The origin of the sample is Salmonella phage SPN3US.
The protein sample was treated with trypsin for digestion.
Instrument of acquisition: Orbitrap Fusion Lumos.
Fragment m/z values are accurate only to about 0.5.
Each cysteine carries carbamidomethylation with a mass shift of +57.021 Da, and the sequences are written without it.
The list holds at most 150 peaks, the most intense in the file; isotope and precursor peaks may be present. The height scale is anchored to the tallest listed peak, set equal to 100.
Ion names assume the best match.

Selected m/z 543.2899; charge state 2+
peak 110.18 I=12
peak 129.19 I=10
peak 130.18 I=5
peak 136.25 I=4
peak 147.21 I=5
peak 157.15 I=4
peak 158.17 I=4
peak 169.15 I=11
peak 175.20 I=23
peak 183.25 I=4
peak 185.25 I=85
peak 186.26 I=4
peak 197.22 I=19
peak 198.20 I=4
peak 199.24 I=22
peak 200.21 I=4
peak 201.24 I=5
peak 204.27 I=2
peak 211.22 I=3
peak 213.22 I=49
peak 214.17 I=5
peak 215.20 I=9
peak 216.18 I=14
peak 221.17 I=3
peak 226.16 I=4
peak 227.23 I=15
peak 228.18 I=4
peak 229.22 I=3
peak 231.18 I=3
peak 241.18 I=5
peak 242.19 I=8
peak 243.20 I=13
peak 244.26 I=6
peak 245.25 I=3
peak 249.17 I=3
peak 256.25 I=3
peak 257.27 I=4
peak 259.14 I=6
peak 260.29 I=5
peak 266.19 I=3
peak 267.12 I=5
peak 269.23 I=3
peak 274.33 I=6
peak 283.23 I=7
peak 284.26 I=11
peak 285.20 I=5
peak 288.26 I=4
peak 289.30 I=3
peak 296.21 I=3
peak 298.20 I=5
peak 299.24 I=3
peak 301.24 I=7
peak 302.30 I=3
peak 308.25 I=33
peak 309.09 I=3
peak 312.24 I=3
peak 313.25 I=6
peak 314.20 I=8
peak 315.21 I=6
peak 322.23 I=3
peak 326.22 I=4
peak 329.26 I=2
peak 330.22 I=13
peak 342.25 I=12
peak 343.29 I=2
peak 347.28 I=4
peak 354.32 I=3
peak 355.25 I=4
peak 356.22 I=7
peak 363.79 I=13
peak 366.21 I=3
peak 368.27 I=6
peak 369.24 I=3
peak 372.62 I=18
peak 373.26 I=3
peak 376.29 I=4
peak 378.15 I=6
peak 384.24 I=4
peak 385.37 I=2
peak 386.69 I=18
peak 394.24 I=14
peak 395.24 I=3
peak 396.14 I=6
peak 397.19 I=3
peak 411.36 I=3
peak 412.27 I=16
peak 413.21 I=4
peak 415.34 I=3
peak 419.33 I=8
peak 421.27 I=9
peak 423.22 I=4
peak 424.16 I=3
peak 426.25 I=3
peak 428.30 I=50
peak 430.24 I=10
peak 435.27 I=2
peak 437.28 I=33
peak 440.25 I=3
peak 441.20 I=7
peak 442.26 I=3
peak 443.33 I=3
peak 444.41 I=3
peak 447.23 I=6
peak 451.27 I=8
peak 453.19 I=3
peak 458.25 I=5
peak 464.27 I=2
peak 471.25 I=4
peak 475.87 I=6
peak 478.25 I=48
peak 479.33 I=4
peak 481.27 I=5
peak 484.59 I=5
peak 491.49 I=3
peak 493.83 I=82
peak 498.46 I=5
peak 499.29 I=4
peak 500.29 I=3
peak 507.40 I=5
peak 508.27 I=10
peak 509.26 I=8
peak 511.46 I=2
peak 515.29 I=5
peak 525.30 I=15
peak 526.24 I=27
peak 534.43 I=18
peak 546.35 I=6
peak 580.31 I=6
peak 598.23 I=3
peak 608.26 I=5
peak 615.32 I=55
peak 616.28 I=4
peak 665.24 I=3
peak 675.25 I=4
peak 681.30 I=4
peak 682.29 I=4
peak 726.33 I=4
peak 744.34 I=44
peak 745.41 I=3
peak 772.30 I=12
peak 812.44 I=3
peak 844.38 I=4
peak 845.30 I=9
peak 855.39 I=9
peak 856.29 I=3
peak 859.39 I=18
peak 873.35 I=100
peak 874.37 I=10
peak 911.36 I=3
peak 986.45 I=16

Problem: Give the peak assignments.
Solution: 873.35 [y7] | 185.25 [a2] | 493.83 [y8(2+)] | 615.32 [y5] | 428.30 [y7-H2O(2+)] | 213.22 [b2] | 478.25 [y4] | 744.34 [y6] | 437.28 [y7(2+)] | 308.25 [y5(2+)] | 175.20 [y1] | 372.62 [y6(2+)] | 534.43 [precursor-H2O(2+)] | 986.45 [y8] | 363.79 [y6-H2O(2+)] | 110.18 [immonium H] | 342.25 [b3] | 874.37 [y7+i] | 421.27 [y3] | 855.39 [y7-H2O] | 314.20 [a3] | 608.26 [b5] | 479.33 [y4+i] | 726.33 [y6-H2O] | 616.28 [y5+i] | 471.25 [b4] | 745.41 [y6+i] | 453.19 [b4-H2O] | 812.44 [b7] | 665.24 [b6] | 911.36 [b8]

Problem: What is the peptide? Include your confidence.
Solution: VLEEHGFVR
Confidence: high

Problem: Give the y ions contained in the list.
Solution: y1, y3, y4, y5, y6, y7 and y8.

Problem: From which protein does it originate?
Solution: Putative DNA-directed RNA polymerase beta subunit 1 (SPN3US_0023, G5DEB6), residues 177 to 185.